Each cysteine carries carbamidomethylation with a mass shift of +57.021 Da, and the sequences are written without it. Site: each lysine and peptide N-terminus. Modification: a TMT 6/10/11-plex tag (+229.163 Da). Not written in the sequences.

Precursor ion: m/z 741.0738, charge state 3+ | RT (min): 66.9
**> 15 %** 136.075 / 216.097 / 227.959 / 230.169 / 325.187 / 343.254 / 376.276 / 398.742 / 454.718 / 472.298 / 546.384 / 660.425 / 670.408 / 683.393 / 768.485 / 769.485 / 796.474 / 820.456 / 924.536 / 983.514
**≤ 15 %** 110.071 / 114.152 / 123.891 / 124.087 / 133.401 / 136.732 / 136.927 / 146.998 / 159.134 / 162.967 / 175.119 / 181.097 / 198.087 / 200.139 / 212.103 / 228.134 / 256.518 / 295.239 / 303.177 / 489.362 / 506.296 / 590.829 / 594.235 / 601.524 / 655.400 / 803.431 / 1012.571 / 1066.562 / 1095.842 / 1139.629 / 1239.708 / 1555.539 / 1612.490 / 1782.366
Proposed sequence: IEPNLQSQVYCNGLK (confidence 99%)
PTMs: only the fixed ones
Chemical formula: C92[13C]8H163N23[15N]2O29S
Calculated monoisotopic mass: 2220.1978 Da
Precursor error: +0.8 ppm
Source protein: Aminopeptidase (CG5839, Q8MRN5)
Residues: 749-763
Protein's organism: Drosophila melanogaster
Precursor neutral mass: 2220.200 Da
Order taken from the database: P3-N4, S7-Q8
Peak annotations: 683.393 (b4+); 230.169 (intact tag); 136.075 (imm(Y)); 472.298 (b2+); 376.276 (y1+); 796.474 (b5+); 820.456 (y5+); 983.514 (y6+); 546.384 (y3+); 343.254 (b1+); 660.425 (y4+); 924.536 (b6+); 216.097 (int. QS); 325.187 (int. PNL); 768.485 (a5+); 489.362 (y2+); 212.103 (int. PN); 803.431 (y5-NH3+); 1139.629 (b8+); 198.087 (int. QS-H2O); 655.400 (a4+); 228.134 (int. NL); 200.139 (int. NL-CO)

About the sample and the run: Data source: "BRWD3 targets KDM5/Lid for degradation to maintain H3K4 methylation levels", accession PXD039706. Biological source: Drosophila melanogaster. Sample conditions: material: embryos; time: 18-24 h after egg laying; extract: anti-HA immunoprecipitation; mixed conditions: BRWD3-HA IP and Oregon-R control IP, 3 replicates each. Proteins were cut into peptides with trypsin. The mass spectrometer used was Orbitrap Fusion, with HCD as the fragmentation method.